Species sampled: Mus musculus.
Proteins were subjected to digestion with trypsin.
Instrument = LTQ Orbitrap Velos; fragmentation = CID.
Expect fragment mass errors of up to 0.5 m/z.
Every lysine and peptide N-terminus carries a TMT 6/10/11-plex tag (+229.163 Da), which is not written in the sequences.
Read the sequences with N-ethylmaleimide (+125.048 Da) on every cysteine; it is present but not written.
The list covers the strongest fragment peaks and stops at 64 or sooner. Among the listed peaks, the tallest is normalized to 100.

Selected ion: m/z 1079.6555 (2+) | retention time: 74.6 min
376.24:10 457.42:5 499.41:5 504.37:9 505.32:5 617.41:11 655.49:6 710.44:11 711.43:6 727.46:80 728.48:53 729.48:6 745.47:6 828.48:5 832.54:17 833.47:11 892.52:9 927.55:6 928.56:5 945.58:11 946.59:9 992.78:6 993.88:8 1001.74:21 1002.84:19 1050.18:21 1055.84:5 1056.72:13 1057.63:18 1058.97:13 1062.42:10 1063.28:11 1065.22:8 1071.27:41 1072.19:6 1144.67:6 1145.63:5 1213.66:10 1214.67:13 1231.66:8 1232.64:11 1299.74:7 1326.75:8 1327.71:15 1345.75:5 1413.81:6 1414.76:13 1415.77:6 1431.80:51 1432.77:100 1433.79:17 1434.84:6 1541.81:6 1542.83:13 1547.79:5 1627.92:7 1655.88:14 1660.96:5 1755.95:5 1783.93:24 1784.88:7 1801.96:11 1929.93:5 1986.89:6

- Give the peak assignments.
  y(1) +K 376.24
y(2) +Q 504.37
y(3) +L 617.41
y(4) +Q 745.47
y(5) +S 832.54
y(6) +L 945.58
y(8) +AQ 1144.67
y(9) +S 1231.66
y(11) +SL 1431.80
b(2) +IR 499.41
b(4) +ID 727.46
b(9) 1213.66
b(10) +L 1326.75
b(12) +SQ 1541.81
y(7)-17 1056.72
y(9)-17 1214.67
y(10)-17 1327.71
y(11)-17 1414.76
b(4)-17 710.44
a(8) 1057.63
b(4)-17 M+1 711.43
y(5) M+1 833.47
y(8) M+1 1145.63
y(11)-17 M+1 1415.77

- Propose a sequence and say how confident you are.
  IRIDSLSAQLSQLQK (near certain, 99%)

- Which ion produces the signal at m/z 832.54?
  m/z 832.54 is identified as y(5), representing the last 5 residues (SQLQK), charge 1+.